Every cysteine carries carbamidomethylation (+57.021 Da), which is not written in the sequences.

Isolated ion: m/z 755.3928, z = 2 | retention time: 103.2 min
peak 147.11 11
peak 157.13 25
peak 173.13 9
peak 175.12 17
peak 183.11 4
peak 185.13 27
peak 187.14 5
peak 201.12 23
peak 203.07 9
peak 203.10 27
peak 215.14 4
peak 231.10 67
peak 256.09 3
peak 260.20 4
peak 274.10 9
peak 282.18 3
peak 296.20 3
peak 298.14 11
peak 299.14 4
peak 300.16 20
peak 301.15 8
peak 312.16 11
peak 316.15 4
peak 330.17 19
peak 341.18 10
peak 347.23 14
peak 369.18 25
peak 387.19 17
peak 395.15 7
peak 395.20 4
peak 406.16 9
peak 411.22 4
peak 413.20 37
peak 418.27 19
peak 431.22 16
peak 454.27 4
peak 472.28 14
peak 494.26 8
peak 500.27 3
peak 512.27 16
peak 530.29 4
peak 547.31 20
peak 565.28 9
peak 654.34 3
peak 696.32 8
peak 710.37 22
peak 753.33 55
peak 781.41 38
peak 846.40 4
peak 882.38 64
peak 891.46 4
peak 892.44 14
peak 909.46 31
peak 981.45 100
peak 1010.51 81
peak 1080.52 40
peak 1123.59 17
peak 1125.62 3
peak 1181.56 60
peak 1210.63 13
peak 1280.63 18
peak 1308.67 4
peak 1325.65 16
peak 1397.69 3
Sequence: LADSLTQAYEASIK
Certainty: 0.50
Alternatives: IADSLTQAYEASIK, 0.50
Matched peaks (first sequence):
147.11 y1
260.20 y2
347.23 y3
418.27 y4
547.31 y5
710.37 y6
781.41 y7
909.46 y8
1010.51 y9
1123.59 y10
1210.63 y11
1325.65 y12
185.13 b2
300.16 b3
387.19 b4
500.27 b5
530.29 y5-NH3
891.46 y8-H2O
892.44 y8-NH3
369.18 b4-H2O
157.13 a2
472.28 a5
256.09 int ADS-H2O
274.10 int ADS
298.14 int DSL-H2O
316.15 int DSL
Further peaks fit a co-eluting peptide: TEVTVVEGMQFDR, 2+, precursor 755.86. Ions: y1 175.12, b2 231.10, b3 330.17, b4 431.22, y4 565.28, y5 696.32, y6 753.33, y7 882.38, y8 981.45, y9 1080.52, y10 1181.56, y11 1280.63

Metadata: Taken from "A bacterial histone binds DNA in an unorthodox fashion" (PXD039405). Sample details: organism: Bdellovibrio bacteriovorus; material: cells; extract: whole cell extract; method: Q Exactive, HCD, 120 min gradient. The digesting enzyme was trypsin. The fragmentation method was HCD.